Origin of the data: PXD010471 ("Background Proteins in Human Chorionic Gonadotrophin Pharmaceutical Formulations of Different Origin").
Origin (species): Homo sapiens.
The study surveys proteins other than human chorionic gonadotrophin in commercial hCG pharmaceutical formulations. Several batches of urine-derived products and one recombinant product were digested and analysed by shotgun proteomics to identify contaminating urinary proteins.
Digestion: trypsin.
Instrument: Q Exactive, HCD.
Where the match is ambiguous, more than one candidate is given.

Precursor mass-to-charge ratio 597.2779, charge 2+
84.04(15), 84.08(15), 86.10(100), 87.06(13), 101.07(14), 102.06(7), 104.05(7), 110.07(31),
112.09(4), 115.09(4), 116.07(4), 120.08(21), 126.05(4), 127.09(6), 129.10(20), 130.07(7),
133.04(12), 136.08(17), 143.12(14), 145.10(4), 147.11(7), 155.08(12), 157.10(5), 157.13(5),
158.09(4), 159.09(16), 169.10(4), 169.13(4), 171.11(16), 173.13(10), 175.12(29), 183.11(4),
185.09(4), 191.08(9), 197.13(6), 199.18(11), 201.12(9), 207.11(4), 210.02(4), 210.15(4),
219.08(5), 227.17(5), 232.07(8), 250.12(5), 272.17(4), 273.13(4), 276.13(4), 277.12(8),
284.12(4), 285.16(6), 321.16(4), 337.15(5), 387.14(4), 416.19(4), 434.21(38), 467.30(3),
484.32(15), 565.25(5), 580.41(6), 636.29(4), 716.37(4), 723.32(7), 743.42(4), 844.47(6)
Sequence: LGNWSAMPSCK [99%]
Molecular formula: C51H80N14O15S2; Calculated mass: 1192.5369 Da; Mass error: +3.6 ppm; Share of listed intensity explained: 44%; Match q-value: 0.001; Protein match: Beta-2-glycoprotein 1 (APOH, P02749); Protein positions: 251-261; Organism: Homo sapiens; Stretches of unproven order: L1-G2
Explained peaks: 84.08 (immonium K-NH3); 86.10 (immonium L/I); 87.06 (immonium N); 104.05 (immonium M); 129.10 (y1-H2O); 143.12 (a2); 147.11 (y1); 159.09 (immonium W); 171.11 (b2); 250.12 (y2); 285.16 (b3); 337.15 (y3); 416.19 (y4-H2O); 434.21 (y4); 565.25 (y5); 636.29 (y6); 723.32 (y7)